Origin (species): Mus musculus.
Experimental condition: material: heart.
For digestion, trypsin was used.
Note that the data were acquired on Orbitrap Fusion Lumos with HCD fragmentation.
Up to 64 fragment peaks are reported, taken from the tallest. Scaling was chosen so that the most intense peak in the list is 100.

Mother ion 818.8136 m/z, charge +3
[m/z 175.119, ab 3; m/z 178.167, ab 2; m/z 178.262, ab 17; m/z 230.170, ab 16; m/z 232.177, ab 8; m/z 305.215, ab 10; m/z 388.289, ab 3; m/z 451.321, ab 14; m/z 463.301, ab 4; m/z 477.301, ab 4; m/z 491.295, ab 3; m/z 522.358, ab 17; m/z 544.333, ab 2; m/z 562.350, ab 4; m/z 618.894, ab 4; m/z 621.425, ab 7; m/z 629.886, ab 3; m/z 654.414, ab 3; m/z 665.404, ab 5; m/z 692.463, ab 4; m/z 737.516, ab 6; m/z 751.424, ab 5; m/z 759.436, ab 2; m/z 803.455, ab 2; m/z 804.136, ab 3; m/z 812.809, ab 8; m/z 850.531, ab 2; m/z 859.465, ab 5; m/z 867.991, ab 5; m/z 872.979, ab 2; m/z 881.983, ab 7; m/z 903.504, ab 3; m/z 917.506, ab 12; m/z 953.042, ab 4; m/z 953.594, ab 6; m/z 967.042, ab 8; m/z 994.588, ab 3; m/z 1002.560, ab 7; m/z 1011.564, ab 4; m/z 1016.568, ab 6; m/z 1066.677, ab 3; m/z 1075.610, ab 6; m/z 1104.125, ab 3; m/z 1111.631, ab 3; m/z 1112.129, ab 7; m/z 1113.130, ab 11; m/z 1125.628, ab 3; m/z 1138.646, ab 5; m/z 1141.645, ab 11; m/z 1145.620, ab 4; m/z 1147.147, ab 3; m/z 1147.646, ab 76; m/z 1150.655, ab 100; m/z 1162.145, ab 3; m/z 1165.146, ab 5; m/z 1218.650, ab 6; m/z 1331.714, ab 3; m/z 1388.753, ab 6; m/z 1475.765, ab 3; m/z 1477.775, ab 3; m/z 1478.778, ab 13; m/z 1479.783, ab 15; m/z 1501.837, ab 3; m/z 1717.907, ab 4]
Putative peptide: no confident match